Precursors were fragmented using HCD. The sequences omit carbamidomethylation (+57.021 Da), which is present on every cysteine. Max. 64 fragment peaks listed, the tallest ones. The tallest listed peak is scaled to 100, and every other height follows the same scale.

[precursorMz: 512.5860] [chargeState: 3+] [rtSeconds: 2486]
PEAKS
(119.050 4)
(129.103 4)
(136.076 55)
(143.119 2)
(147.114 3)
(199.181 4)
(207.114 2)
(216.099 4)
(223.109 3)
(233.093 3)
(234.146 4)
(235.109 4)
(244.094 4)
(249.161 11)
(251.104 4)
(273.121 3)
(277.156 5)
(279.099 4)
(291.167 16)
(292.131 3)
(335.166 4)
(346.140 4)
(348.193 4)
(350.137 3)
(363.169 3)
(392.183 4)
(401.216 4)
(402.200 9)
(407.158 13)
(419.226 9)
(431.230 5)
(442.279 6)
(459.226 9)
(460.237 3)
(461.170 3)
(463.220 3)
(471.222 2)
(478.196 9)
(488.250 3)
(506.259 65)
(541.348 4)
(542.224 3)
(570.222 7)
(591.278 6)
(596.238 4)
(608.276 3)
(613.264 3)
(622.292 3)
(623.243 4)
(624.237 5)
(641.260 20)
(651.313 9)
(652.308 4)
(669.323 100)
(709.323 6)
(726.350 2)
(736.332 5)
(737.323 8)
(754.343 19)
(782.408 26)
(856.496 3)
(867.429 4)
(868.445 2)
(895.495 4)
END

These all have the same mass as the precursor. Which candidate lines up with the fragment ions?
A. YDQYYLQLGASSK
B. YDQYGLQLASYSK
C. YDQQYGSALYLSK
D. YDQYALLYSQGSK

It's D: YDQYALLYSQGSK. Per candidate, the matched b and y ions number 5 for A, 5 for B, 4 for C and 15 for D.

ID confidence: 99%
Explained peaks: 129.103 -> y1-H2O, 136.076 -> imm Y, 147.114 -> y1, 207.114 -> int YA-CO, 216.099 -> int SQ, 234.146 -> y2, 235.109 -> int YA, 244.094 -> int DQ, 249.161 -> int LY-CO, 251.104 -> a2, 273.121 -> int SQG, 277.156 -> int LY, 279.099 -> b2, 291.167 -> y3, 292.131 -> int QY, 335.166 -> y6++, 348.193 -> int YAL, 363.169 -> int QYA, 401.216 -> y4-H2O, 402.200 -> y4-NH3, 407.158 -> b3, 419.226 -> y4, 478.196 -> int DQYA, 488.250 -> y5-H2O, 506.259 -> y5, 542.224 -> a4, 570.222 -> b4, 613.264 -> a5, 623.243 -> b5-H2O, 624.237 -> b5-NH3, 641.260 -> b5, 651.313 -> y6-H2O, 669.323 -> y6, 726.350 -> a6, 736.332 -> b6-H2O, 737.323 -> b6-NH3, 754.343 -> b6, 782.408 -> y7, 867.429 -> b7, 895.495 -> y8